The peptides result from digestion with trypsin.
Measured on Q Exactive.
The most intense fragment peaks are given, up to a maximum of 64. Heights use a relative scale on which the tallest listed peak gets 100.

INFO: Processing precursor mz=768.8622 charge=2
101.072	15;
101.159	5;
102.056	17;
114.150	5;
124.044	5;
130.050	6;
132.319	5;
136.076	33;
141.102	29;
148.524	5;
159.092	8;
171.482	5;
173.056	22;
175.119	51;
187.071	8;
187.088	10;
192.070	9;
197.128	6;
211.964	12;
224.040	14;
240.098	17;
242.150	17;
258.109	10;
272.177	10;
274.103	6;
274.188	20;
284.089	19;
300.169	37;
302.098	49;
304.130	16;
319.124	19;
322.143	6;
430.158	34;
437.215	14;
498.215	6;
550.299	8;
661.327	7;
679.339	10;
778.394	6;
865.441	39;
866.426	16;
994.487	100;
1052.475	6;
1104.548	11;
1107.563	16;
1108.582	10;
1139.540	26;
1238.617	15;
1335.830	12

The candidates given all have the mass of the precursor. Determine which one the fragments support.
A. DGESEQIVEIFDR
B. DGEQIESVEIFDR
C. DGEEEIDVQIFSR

Selected: B, DGEQIESVEIFDR.

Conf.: near certain, 99%
Explained peaks: 175.12 y1 | 437.22 y3 | 550.30 y4 | 679.34 y5 | 865.44 y7 | 994.49 y8 | 1107.56 y9 | 173.06 b2 | 302.10 b3 | 430.16 b4 | 661.33 y5-H2O | 284.09 b3-H2O | 274.10 a3 | 187.07 GE internal | 240.10 EQ-H2O internal | 242.15 QI internal | 258.11 EQ internal | 101.07 Q immonium | 102.06 E immonium